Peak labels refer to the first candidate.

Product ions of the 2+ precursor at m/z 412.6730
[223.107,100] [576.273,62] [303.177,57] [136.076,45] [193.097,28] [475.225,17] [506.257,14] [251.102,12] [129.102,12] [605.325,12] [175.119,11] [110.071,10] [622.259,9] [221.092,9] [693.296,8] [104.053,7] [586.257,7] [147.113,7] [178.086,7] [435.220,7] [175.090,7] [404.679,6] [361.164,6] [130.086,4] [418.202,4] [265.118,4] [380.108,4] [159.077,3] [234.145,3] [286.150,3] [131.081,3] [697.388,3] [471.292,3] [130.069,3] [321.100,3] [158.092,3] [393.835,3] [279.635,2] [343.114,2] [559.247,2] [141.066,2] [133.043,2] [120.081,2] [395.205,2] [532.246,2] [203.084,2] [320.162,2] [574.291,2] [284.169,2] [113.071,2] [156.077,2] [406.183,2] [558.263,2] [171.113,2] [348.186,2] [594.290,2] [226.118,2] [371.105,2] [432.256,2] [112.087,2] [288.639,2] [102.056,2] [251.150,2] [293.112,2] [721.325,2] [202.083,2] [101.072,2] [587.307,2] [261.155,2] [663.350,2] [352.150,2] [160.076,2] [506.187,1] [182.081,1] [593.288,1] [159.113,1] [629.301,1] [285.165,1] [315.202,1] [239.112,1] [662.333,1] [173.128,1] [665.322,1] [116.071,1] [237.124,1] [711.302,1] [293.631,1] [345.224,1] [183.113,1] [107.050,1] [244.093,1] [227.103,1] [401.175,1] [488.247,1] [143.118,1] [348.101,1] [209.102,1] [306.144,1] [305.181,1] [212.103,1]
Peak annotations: 175.119 [y1 +R] | 406.183 [y3 +C[Carbamidomethyl]A] | 622.259 [y5 +SE] | 693.296 [y6 +A] | 203.084 [b2 +MA] | 158.092 [y1-NH3] | 175.090 [a2] | 102.056 [immonium E] | 104.053 [immonium M] | 112.087 [immonium R-NH3] | 133.043 [immonium C(cam)]
Leading candidate: MASEC[Carbamidomethyl]AR - fairly high
Chemical formula: C30H53N11O12S2
Share of listed intensity explained: 9%
Bonds covered: 4 of 6
Protein match: T-complex protein 1 subunit beta (CCT2, Q940P8)
Location: 127-133
Protein's organism: Arabidopsis thaliana
Neutral mass: 823.331 Da
Residues whose order the peaks leave open: S3-E4, C5-A6

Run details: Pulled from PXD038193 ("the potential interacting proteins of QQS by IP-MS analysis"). Derived from Arabidopsis thaliana. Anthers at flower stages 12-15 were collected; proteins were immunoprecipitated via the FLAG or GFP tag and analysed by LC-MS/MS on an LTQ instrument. Experimental condition: material: anthers; time: flower stage 12-15; genotype: wild type; extract: anti-FLAG immunoprecipitation. Protease: trypsin. Instrument: LTQ (fragmentation by HCD).